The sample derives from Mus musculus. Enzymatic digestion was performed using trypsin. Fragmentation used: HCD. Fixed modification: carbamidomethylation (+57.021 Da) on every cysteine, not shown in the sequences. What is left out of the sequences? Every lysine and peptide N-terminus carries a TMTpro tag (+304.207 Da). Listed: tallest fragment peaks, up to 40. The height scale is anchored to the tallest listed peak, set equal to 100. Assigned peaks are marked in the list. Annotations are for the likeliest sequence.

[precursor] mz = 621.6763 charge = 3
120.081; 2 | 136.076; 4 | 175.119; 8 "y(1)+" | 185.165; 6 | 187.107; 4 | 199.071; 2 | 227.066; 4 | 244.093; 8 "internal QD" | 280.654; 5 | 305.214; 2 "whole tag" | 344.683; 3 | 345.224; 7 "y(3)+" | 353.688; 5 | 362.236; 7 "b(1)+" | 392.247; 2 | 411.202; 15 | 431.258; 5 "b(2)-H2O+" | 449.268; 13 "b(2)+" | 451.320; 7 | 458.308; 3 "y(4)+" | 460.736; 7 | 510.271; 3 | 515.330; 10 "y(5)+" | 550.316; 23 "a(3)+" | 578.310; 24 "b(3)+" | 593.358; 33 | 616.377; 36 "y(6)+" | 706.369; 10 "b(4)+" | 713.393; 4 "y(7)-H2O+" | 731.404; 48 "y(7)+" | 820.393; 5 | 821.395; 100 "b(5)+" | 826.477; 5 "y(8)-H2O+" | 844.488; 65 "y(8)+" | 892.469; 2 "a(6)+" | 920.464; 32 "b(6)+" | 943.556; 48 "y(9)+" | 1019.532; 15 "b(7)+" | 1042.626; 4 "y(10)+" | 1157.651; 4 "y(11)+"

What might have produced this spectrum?
GSEQDVVIDTGLGLR
Confidence: almost certain
Competing matches: -

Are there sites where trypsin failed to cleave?
None present.

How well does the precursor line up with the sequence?
The mass error is 0.0 ppm, as the calculated m/z is 621.6763.

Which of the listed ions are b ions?
b1, b2, b3, b4, b5, b6 and b7.